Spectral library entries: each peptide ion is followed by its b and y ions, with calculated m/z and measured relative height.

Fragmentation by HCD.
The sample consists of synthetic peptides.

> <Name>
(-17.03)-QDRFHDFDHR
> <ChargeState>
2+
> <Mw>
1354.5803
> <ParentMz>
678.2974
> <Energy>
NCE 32
"mass/charge","I(rel)","Ion"
"175.119","17.0","y1"
"312.178","100.0","y2"
"383.167","3.0","b3"
"522.712","1.0","b8++"
"530.236","1.0","b4"
"565.268","3.0","y8++"
"574.273","10.0","y4"
"591.242","2.0","b9++"
"667.295","3.0","b5"
"689.300","2.0","y5"
"782.322","20.0","b6"
"826.359","2.0","y6"
"929.390","2.0","b7"
"973.427","3.0","y7"
"1044.417","55.0","b8"
"1181.476","4.0","b9"

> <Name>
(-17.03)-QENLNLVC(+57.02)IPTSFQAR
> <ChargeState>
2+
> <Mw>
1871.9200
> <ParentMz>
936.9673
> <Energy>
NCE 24
"mass/charge","I(rel)","Ion"
"175.119","2.0","y1"
"246.156","3.0","y2"
"355.125","11.0","b3"
"374.215","5.0","y3"
"468.209","15.0","b4"
"521.283","3.0","y4"
"582.252","21.0","b5"
"608.315","3.0","y5"
"695.336","87.0","b6"
"703.366","2.0","y12++"
"709.363","1.0","y6"
"794.404","34.0","b7"
"806.416","100.0","y7"
"919.500","18.0","y8"
"954.435","6.0","b8"
"1067.519","1.0","b9"
"1079.530","64.0","y9"
"1178.599","34.0","y10"
"1291.683","9.0","y11"
"1405.726","6.0","y12"

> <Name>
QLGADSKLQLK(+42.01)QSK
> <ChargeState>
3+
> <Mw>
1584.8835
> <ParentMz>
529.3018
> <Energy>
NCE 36
"mass/charge","I(rel)","Ion"
"147.113","81.0","y1"
"234.145","45.0","y2"
"242.150","52.0","b2"
"299.171","24.0","b3"
"362.203","38.0","y3"
"507.819","14.0","y8++"
"532.309","71.0","y4"
"551.335","64.0","y9++"
"608.848","53.0","y10++"
"644.367","13.0","y11++"
"645.393","96.0","y5"
"672.878","76.0","y12++"
"773.452","90.0","y6"
"886.536","100.0","y7"

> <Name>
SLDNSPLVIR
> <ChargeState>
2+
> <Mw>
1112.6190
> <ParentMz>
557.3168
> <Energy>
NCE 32
"mass/charge","I(rel)","Ion"
"175.119","18.2","y1"
"201.123","49.1","b2"
"288.203","18.2","y2"
"299.208","7.3","y5++"
"316.150","16.4","b3"
"387.271","10.9","y3"
"430.193","3.6","b4"
"500.355","7.3","y4"
"517.225","5.5","b5"
"597.408","94.5","y5"
"684.440","36.4","y6"
"798.483","43.6","y7"
"913.510","100.0","y8"

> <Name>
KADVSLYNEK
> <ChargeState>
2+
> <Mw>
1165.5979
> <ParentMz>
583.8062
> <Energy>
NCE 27
"mass/charge","I(rel)","Ion"
"147.113","20.0","y1"
"200.139","18.0","b2"
"276.155","11.0","y2"
"315.166","23.0","b3"
"390.198","19.0","y3"
"414.235","14.0","b4"
"501.267","4.0","b5"
"510.753","3.0","b9++"
"553.262","24.0","y4"
"614.351","14.0","b6"
"666.346","14.0","y5"
"753.378","62.0","y6"
"777.414","15.0","b7"
"852.446","31.0","y7"
"891.457","13.0","b8"
"967.473","79.0","y8"
"1020.500","22.0","b9"
"1038.510","100.0","y9"

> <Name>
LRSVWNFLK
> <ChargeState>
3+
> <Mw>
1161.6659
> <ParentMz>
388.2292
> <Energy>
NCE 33
"mass/charge","I(rel)","Ion"
"147.113","53.0","y1"
"204.136","3.0","y3++"
"260.197","42.0","y2"
"261.158","3.0","y4++"
"270.192","30.0","b2"
"321.690","7.0","b5++"
"357.224","71.0","b3"
"378.711","2.0","b6++"
"407.265","27.0","y3"
"456.293","100.0","b4"
"521.308","46.0","y4"
"642.372","16.0","b5"
"707.388","11.0","y5"
"756.415","14.0","b6"